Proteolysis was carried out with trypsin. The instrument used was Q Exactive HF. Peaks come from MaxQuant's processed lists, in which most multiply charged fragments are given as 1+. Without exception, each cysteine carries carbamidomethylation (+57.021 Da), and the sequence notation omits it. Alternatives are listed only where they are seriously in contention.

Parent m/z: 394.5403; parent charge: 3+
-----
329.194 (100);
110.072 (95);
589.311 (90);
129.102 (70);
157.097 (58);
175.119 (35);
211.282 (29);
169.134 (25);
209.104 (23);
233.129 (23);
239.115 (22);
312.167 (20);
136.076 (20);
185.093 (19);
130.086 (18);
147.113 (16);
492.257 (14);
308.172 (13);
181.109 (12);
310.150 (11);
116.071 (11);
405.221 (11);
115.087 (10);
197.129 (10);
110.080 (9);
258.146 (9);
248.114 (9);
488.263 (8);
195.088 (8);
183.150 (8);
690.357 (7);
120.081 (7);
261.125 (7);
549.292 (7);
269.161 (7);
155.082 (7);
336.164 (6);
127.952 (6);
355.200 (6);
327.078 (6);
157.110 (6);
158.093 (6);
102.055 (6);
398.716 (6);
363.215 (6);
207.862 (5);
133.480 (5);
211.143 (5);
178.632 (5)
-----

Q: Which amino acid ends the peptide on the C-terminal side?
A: Arginine, written R.

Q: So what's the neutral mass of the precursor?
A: Take the m/z, subtract 1.00728, multiply what remains by 3, and you get 1180.599 Da.

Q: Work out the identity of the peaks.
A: imm H = 110.072 | imm Y = 136.076 | internal PG = 155.082 | a2 = 157.097 | y1-18 = 157.110 | y1-17 = 158.093 | internal PV-28 = 169.134 | y1 = 175.119 | internal AH-28 = 181.109 | b2 = 185.093 | internal PV = 197.129 | internal AH = 209.104 | internal PY-28 = 233.129 | internal HT = 239.115 | internal PY = 261.125 | internal VAH = 308.172 | internal AHT = 310.150 | y3-17 = 312.167 | y3 = 329.194 | b4 = 355.200 | b5 = 492.257 | y5 = 589.311 | b7 = 690.357

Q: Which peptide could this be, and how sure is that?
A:
#1 SPVAHTPYPGR | firm

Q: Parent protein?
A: SnoaL-like domain-containing protein (H16_B0224, Q0K4P9), residues 41 to 51; number of other genes with the same peptide: 1.

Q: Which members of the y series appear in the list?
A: y1, y3 and y5.

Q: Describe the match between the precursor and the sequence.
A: Error in ppm: +0.1 (calculated m/z 394.5402).